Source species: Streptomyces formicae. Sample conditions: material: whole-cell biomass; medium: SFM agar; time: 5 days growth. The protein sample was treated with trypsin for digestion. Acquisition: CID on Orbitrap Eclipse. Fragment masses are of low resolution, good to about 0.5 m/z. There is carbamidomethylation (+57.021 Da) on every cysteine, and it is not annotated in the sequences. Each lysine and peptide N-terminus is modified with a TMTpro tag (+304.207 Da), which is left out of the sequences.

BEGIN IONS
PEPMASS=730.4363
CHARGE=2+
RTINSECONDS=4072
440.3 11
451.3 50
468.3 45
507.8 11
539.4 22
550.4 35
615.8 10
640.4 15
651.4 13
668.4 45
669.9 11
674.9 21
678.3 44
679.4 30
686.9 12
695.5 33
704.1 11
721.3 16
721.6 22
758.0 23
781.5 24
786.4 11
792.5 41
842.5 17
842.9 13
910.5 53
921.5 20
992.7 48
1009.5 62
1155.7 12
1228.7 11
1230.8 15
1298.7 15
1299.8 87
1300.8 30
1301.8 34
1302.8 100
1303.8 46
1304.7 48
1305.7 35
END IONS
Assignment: YAELEVK
Confidence: confident
Modifications: only the fixed ones; Calculated monoisotopic mass: 1458.8579 Da; Mass error: +0.1 ppm; Matched intensity: 42%; Backbone bonds with an ion: 6 of 6; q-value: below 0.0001; Order not fixed by the main ion series: none
Fragment annotation: b6 1009.5 | b5 910.5 | y1 451.3 | y6 992.7 | b1 468.3 | b3 668.4 | y4 792.5 | y2 550.4 | b4 781.5 | precursor-H2O++ 721.6 | b2 539.4 | y5 921.5 | a3 640.4 | b3-NH3 651.4 | a1 440.3